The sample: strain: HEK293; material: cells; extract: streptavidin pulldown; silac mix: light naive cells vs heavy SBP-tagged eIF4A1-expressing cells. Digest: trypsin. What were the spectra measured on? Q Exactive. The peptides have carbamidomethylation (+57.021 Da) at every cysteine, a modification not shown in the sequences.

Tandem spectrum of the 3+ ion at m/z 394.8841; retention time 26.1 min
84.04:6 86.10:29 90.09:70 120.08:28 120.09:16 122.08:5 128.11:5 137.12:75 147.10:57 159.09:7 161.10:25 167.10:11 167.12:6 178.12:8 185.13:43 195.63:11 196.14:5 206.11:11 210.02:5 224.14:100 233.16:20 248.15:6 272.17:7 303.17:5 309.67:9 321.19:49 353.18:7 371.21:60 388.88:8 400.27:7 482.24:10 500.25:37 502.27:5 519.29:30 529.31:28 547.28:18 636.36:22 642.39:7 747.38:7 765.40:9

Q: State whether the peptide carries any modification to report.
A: Yes, the peptide bears a heavy SILAC label on R1, a heavy SILAC label on K6 and a heavy SILAC label on R9.

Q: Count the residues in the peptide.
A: The peptide is 9 residues long.

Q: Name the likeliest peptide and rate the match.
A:
1) R[Label:13C(6)15N(4)]GPPEK[Label:13C(6)15N(2)]EWR[Label:13C(6)15N(4)] (confident, 99%)

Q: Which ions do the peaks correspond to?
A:
mz,ion
84.04,Imm-E-H2O
159.09,Imm-W
161.10,b3++
167.12,y1-H2O+
185.13,y1+
196.14,a2+
224.14,b2+
321.19,b3+
371.21,y2+
388.88,precursor-H2O+++
482.24,y3-H2O+
500.25,y3+
519.29,a5+
547.28,b5+
636.36,y4+
747.38,y5-H2O+
765.40,y5+

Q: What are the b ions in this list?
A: b2, b3 and b5.

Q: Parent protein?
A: Eukaryotic translation initiation factor 3 subunit A (EIF3A, Q14152), residues 911 to 919.

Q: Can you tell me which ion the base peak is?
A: Assignment for m/z 224.14: b2+, i.e. the first 2 residues (RG), charge 1+.